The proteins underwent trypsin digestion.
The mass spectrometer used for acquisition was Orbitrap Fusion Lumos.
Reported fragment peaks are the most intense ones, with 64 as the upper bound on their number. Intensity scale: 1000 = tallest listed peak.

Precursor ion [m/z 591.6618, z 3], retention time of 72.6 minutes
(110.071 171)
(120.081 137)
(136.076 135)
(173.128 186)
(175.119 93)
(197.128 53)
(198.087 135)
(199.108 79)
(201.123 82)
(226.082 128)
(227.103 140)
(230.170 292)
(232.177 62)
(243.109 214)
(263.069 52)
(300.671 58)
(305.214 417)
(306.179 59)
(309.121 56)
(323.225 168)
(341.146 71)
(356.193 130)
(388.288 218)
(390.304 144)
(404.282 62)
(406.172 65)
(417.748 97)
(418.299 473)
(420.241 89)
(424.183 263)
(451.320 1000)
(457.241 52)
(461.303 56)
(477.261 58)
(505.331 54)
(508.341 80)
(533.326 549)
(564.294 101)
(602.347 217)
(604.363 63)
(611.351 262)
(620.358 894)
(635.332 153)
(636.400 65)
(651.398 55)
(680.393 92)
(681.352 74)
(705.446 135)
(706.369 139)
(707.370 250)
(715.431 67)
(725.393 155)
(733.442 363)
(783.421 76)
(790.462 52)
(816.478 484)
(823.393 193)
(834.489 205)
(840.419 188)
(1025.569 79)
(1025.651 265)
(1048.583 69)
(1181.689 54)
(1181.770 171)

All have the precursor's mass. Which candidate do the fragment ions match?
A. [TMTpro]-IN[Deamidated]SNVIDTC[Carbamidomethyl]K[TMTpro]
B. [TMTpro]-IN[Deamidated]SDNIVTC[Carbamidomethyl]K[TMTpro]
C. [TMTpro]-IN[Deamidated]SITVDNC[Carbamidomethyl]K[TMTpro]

(C)
Totals of matched b and y ions: 6 for A, 6 for B and 11 for C.

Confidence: very high
Ions assigned:
internal SI-28: 173.128
internal SI: 201.123
tag ion: 305.214
y2^2: 306.179
a1: 390.304
b1: 418.299
y1: 451.320
a2: 505.331
b2: 533.326
b3-18: 602.347
y2: 611.351
b3: 620.358
a4: 705.446
b4-18: 715.431
y3: 725.393
b4: 733.442
b5-18: 816.478
y4-17: 823.393
b5: 834.489
y4: 840.419
b7: 1048.583